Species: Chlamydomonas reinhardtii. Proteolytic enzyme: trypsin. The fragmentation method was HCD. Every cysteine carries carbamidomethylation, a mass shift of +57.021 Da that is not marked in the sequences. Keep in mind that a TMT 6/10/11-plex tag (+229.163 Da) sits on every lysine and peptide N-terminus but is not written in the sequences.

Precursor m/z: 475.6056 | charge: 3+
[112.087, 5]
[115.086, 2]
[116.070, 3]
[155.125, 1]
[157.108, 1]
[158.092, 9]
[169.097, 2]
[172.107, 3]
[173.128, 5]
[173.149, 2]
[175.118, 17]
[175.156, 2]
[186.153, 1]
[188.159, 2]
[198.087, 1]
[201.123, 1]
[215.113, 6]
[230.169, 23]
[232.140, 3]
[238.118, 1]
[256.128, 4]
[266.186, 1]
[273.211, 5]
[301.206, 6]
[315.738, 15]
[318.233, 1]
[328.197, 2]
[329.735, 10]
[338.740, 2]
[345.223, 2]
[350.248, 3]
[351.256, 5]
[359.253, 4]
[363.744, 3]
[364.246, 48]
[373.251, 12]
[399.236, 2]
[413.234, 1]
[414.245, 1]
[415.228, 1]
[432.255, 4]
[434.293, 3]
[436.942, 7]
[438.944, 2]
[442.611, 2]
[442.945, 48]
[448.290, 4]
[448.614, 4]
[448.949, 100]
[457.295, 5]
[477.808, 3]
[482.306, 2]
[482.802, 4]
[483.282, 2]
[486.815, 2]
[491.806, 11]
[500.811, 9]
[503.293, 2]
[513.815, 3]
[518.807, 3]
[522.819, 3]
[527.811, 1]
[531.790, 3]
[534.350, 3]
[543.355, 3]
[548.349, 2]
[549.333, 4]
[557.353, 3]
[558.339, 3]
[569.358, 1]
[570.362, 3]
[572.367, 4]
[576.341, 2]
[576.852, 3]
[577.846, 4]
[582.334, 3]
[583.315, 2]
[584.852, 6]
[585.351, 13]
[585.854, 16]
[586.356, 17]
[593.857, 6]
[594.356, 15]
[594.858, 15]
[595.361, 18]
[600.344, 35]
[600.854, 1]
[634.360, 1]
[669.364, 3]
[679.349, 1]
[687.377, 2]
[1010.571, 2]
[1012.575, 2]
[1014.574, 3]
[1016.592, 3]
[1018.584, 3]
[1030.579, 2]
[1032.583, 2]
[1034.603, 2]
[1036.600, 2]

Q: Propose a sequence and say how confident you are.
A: AKS[Phospho]PASLGR, 99%

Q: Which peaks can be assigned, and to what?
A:
175.118	y1
232.140	y2
345.223	y3
432.255	y4
503.293	y5
600.344	y6
301.206	b1
329.735	b2++
413.234	b3++
157.108	y1-H2O
158.092	y1-NH3
215.113	y2-NH3
328.197	y3-NH3
414.245	y4-H2O
415.228	y4-NH3
582.334	y6-H2O
583.315	y6-NH3
669.364	y7-H3PO4
513.815	y8-H3PO4++
364.246	b3-H3PO4++
448.290	b5-H3PO4++
491.806	b6-H3PO4++
531.790	b6-H2O++
548.349	b7-H3PO4++
273.211	a1
442.945	prec-H3PO4+++
238.118	internal PAS-H2O
256.128	internal PAS
112.087	imm(R-NH3)
230.169	cleaved tag

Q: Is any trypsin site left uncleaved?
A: Cleavage did not occur after K2; the total is 1.

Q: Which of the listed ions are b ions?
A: b1, b2 and b3.

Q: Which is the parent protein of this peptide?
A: Fibrocystin-L (CHLRE_07g340450v5, A0A2K3DKH4), residues 4630 to 4638.

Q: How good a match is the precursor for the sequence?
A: The error is -0.3 ppm, given a calculated m/z of 475.6057.